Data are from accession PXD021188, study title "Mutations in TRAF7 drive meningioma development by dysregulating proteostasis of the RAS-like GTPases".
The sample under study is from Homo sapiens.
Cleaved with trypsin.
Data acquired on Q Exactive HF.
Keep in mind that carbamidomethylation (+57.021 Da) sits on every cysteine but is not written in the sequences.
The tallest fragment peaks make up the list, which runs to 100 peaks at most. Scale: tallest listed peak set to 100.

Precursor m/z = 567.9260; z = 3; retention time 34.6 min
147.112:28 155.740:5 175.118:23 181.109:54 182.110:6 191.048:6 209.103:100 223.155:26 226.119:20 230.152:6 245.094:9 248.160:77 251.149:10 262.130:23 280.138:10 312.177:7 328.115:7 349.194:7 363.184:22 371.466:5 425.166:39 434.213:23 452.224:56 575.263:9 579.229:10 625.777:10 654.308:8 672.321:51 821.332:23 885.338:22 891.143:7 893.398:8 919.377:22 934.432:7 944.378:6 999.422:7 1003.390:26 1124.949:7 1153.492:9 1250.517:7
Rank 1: HAATAPPHSCPPDDTK
Conf.: 99%
Modifications: only the fixed ones | Calculated monoisotopic mass: 1700.7577 Da | Cleavages seen: 10 of 15 | From protein: Centromere protein C (CENPC, Q03188) | Organism: Homo sapiens | Measured neutral mass: 1700.756 Da
Peak identities: [(147.112, "y1+"), (181.109, "a2+"), (182.110, "a2+ isotope"), (209.103, "b2+"), (230.152, "y2-H2O+"), (248.160, "y2+"), (262.130, "b3-H2O+"), (280.138, "b3+"), (328.115, "internal-PDD"), (363.184, "y3+"), (425.166, "internal-PPDD"), (434.213, "b5-H2O+"), (452.224, "b5+"), (575.263, "y5+"), (579.229, "internal-PPHSC"), (625.777, "y11++"), (654.308, "y6-H2O+"), (672.321, "y6+"), (919.377, "y8+"), (1153.492, "y10+")]